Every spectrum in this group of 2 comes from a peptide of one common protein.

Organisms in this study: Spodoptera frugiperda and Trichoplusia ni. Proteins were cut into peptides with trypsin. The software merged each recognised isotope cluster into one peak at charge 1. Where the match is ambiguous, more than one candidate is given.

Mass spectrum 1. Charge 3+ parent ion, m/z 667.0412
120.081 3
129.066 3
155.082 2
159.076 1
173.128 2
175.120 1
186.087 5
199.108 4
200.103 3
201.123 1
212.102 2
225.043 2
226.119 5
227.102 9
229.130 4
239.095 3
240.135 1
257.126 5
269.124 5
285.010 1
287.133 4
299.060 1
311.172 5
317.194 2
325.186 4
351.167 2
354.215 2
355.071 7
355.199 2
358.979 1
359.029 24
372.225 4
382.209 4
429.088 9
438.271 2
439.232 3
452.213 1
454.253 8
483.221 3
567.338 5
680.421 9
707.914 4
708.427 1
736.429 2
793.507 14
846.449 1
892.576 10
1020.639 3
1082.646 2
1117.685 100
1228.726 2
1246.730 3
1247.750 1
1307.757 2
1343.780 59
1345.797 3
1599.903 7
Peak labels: 1117.685 [y10], 1343.780 [y12], 793.507 [y7], 892.576 [y8], 680.421 [y6], 227.102 [internal-PE], 454.253 [y4], 1599.903 [y16], 257.126 [internal-GAGA], 226.119 [internal-PQ], 567.338 [y5], 186.087 [internal-GAG], 269.124 [b4-H2O], 325.186 [internal-PQV], 287.133 [b4], 382.209 [b5-H2O], 229.130 [y2-NH3], 707.914 [y13++], 199.108 [internal-PE-CO], 200.103 [b3], 129.066 [b2], 1246.730 [y11], 1020.639 [y9], 439.232 [b6-H2O], 736.429 [y14++], 317.194 [y3], 438.271 [internal-PQVL], 173.128 [internal-SL-CO], 1228.726 [y11-H2O], 175.120 [y1], 201.123 [internal-SL], 159.076 [internal-AS], 452.213 [internal-PEPQ]
First choice: GAASLGAGAPEPQVLLLHAAR - 99%

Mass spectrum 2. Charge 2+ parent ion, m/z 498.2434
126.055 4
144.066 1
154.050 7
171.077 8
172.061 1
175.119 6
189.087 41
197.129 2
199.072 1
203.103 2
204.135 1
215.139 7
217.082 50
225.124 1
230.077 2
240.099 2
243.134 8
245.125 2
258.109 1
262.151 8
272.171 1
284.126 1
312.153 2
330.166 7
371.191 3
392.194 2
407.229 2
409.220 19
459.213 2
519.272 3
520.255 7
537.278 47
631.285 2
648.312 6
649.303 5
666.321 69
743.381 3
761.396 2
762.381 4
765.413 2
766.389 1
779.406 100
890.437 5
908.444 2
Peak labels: 779.406 [y6], 666.321 [y5], 217.082 [b2], 537.278 [y4], 189.087 [a2], 409.220 [y3], 243.134 [internal-EL], 262.151 [y2], 520.255 [y4-NH3], 215.139 [internal-EL-CO], 330.166 [b3], 648.312 [y5-H2O], 175.119 [y1], 890.437 [y7-H2O], 762.381 [y6-NH3], 371.191 [internal-LEQ], 519.272 [y4-H2O], 312.153 [b3-H2O], 761.396 [y6-H2O], 240.099 [internal-EQ-H2O], 908.444 [y7], 245.125 [y2-NH3], 392.194 [y3-NH3], 459.213 [b4], 258.109 [internal-EQ], 225.124 [internal-EL-H2O], 199.072 [b2-H2O]
First choice: SELEQFSR - 99%

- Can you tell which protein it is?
  Talin-1 isoform X1 (LOC113499982, A0A7E5W6Y1, Trichoplusia ni).